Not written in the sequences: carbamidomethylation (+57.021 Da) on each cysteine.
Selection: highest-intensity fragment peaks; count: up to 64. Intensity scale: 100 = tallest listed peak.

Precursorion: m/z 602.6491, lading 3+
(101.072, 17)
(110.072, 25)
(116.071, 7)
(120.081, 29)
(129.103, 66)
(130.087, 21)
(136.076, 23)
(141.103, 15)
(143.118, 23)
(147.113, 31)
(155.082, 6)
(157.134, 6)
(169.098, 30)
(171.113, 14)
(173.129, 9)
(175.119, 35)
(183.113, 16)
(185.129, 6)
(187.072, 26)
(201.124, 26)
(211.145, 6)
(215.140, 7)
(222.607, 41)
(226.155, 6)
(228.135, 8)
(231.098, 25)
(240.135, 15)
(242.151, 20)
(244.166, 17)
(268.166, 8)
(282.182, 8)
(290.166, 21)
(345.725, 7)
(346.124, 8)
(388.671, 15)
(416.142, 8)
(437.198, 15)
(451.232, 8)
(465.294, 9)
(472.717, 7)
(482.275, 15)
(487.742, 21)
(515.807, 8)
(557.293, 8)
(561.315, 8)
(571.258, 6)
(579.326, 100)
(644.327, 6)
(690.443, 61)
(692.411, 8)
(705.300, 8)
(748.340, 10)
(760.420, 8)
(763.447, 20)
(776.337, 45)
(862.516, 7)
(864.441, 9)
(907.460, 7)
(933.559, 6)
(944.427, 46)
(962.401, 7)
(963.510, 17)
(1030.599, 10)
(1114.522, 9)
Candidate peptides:
- RGSM[Oxidation]EQAPAVALPPTHK (confidence 99%)
Molecular formula: C77H128N24O24S
Monoisotopic mass: 1804.9254 Da
Intensity explained: 50%
Backbone bonds with an ion: 9 of 16
Protein match: RelA-associated inhibitor (PPP1R13L, Q8WUF5)
Protein positions: 524-540
Residues the ladder does not order: R1-Q6, P14-H16
Fragment ions: y1 (147.113), y4 (482.275), y5 (579.326), y5^2 (290.166), y6 (692.411), y7 (763.447), y8 (862.516), y9 (933.559), y10 (1030.599), y10^2 (515.807), b6 (705.300), b7 (776.337), b7^2 (388.671), b8^2 (437.198), b9 (944.427), b9^2 (472.717), b11 (1114.522), y1-H2O (129.103), y1-NH3 (130.087), y5-H2O (561.315), a7 (748.340), int APA (240.135), int AVA (242.151), int PAV (268.166), int ALP (282.182), imm. Q (101.072), imm. H (110.072)

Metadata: Species: Homo sapiens. Experimental condition: material: bladder tissue; method: LC-MS/MS, Q Exactive HF. Cleavage enzyme: trypsin. Dissociation method: HCD.